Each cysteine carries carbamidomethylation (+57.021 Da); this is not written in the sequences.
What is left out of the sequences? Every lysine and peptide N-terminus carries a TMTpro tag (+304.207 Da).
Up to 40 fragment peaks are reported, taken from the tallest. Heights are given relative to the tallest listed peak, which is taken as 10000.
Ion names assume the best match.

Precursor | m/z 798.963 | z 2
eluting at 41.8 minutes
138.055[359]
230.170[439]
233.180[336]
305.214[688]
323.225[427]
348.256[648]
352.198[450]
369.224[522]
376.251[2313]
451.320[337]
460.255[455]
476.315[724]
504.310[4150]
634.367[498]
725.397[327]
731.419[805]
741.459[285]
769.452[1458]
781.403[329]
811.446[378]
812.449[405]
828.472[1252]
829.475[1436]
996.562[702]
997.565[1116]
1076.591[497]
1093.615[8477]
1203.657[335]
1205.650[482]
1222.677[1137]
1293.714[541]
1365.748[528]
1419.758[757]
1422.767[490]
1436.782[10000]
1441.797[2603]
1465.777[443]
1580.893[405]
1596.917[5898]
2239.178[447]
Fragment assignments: y11 = 1093.615, parent = 1596.917, b2 = 504.310, b1 = 376.251, b5 = 769.452, y8 = 828.472, y7 = 731.419, a2 = 476.315, y10 = 996.562, whole tag = 305.214, a1 = 348.256, y3 = 369.224, y6 = 634.367, y11-NH3 = 1076.591, int(PPAPP) = 460.255, y3-NH3 = 352.198, y8-NH3 = 811.446, a5 = 741.459
Best match: AQPPAPPPPAPPR [secure]
Molecular formula: C68[13C]7H118N18[15N]2O18
Monoisotopic mass: 1595.9109 Da
Order not shown by the fragments: P4-A5, P8-A10, P11-R13

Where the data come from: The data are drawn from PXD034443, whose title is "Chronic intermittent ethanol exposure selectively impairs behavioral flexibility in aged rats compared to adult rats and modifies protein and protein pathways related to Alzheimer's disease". The biological source of the sample is Rattus norvegicus. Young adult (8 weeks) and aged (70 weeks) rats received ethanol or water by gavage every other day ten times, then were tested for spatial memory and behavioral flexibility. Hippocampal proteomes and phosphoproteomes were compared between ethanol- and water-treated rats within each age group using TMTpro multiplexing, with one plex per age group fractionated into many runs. Sample details: material: hippocampus; time: aged (70 weeks old at start); tmt mix: ethanol gavage and water gavage rats; fraction: 22. Digestion: trypsin. Acquired on Q Exactive HF.